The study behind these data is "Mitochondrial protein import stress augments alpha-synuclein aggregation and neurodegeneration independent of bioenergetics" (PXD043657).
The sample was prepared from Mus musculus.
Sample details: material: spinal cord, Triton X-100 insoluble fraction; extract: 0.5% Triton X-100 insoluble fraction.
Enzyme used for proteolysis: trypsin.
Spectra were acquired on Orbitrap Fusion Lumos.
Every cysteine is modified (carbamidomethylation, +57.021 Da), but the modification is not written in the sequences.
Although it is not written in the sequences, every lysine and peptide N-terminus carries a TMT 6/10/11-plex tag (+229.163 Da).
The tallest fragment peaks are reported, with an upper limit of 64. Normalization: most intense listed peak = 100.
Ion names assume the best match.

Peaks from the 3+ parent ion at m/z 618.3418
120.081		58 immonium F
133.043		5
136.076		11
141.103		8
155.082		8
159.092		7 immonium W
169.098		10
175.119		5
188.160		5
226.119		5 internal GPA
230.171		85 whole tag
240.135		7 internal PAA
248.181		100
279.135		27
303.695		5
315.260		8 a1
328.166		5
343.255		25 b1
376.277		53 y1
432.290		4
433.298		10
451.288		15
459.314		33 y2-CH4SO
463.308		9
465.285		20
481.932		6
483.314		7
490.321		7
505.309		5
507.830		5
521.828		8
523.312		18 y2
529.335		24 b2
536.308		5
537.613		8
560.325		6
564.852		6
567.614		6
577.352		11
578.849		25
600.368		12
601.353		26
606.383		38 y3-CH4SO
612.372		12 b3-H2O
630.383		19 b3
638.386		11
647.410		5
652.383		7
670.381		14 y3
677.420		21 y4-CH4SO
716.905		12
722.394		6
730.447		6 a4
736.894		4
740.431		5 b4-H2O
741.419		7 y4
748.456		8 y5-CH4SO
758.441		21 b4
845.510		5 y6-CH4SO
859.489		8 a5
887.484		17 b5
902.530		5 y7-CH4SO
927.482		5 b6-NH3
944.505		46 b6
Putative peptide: LWTQEGPAAFM(ox)K [very strong]
Mods: oxidation on M11 | Formula: C80[13C]8H135N17[15N]2O22S | Precursor error: +4.1 ppm | Intensity explained: 56% | Cleavages seen: 10 of 11 | Protein match: Mitochondrial glutamate carrier 2 (Slc25a18, Q9DB41) | Protein's organism: Mus musculus | Precursor neutral mass: 1852.004 Da